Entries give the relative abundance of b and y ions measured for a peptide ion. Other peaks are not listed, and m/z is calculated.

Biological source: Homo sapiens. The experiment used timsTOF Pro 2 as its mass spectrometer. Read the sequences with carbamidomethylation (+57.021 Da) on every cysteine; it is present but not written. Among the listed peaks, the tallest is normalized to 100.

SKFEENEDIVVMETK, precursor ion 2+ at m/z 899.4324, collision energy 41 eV
363.203	53	b3
377.203	49	y3
508.244	61	y4
607.312	100	y5
621.288	47	b5
706.380	60	y6
819.464	14	y7
934.491	14	y8
979.400	92	b8
1063.534	39	y9
1092.484	26	b9
1177.577	51	y10
1290.621	53	b11
1421.662	27	b12
1435.662	76	y12
1550.704	26	b13
1582.730	26	y13

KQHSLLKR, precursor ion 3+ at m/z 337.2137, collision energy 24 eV
303.214	100	y2
416.298	19	y3
529.382	68	y4
616.414	75	y5
753.473	21	y6

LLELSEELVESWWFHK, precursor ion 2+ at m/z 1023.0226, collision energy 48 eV
284.172	31	y2
356.218	39	b3
431.240	100	y3
469.302	64	b4
617.319	36	y4
814.419	15	b7
890.431	38	y6
927.503	34	b8
1019.473	33	y7
1026.572	26	b9
1118.542	7	y8
1155.614	24	b10
1231.626	9	y9
1489.711	26	y11
1576.743	17	y12
1689.827	34	y13

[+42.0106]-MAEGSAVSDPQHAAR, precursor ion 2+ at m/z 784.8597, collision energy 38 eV
518.192	43	b5
589.229	100	b6
881.422	81	y8
980.491	61	y9
1051.528	74	y10

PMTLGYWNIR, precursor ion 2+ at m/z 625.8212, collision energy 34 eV
229.101	42	b2
288.203	60	y2
330.148	100	b3
402.246	14	y3
500.254	30	b5
588.325	77	y4
751.389	54	y5
808.410	99	y6
921.494	70	y7
1022.542	82	y8
1076.523	54	b9
1153.582	29	y9

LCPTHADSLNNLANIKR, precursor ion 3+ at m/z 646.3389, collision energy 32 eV
274.122	100	b2
301.193	14	y5^2
416.298	55	y3
530.341	56	y4
601.378	72	y5
609.281	12	b5
680.318	48	b6
714.462	48	y6
761.359	12	b14^2
828.505	14	y7
832.447	76	y15^2
912.463	28	y16^2
942.548	59	y8
1223.547	28	b11

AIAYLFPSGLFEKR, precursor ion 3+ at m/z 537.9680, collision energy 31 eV
303.214	45	y2
375.219	57	y6^2
418.735	73	y7^2
467.261	100	y8^2
540.795	24	y9^2
579.325	70	y4
749.430	23	y6
776.434	41	b7
836.462	12	y7
933.515	45	y8
1080.584	9	y9
1193.668	23	y10

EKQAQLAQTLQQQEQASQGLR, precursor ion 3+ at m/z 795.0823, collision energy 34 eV
288.203	54	y2
345.224	66	y3
386.203	62	b3
449.243	40	b8^2
457.241	39	b4
473.283	50	y4
499.767	15	b9^2
508.760	23	y9^2
560.315	82	y5
572.789	96	y10^2
585.299	55	b5
620.338	26	b11^2
631.352	75	y6
636.818	41	y11^2
684.367	69	b12^2
693.360	38	y12^2
698.383	15	b6
743.884	39	y13^2
748.397	41	b13^2
759.411	100	y7
769.420	38	b7
807.913	21	y14^2
812.918	35	b14^2
843.432	33	y15^2
888.453	71	y8
897.479	7	b8
964.003	17	y17^2
998.527	14	b9
999.522	18	y18^2
1016.512	38	y9
1048.522	18	b19^2
1105.064	31	b20^2
1111.611	23	b10
1144.571	34	y10
1239.669	28	b11
1272.629	23	y11
1367.728	17	b12
1385.713	7	y12
1486.761	8	y13
1495.786	26	b13
1624.829	18	b14

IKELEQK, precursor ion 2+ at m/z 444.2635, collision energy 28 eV
371.229	22	b3
404.214	21	y3
517.298	42	y4
646.341	100	y5
774.436	63	y6

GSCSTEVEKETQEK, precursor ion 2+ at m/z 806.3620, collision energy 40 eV
276.155	28	y2
305.091	39	b3
392.123	78	b4
404.214	44	y3
493.171	61	b5
505.262	31	y4
622.214	38	b6
634.304	20	y5
721.282	18	b7
762.399	78	y6
891.442	68	y7
990.510	52	y8
1119.553	49	y9
1220.600	100	y10
1307.633	50	y11
1336.568	9	b12
1465.611	39	b13

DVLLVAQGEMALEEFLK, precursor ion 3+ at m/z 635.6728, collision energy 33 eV
328.187	100	b3
665.350	35	y5
683.340	63	y12^2
849.472	66	y7
980.512	35	y8
1166.576	13	y10

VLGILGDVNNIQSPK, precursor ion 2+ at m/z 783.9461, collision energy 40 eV
383.265	48	b4
459.256	100	y4
1071.543	17	y10
1184.627	85	y11
1354.733	15	y13

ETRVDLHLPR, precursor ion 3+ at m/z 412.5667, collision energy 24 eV
261.661	80	y4^2
272.172	34	y2
318.203	99	y5^2
385.256	92	y3
387.199	68	b3
426.222	100	b7^2
486.267	64	b4
503.301	97	y8^2
522.315	74	y4
601.294	97	b5
635.399	68	y5
714.378	46	b6
851.437	14	b7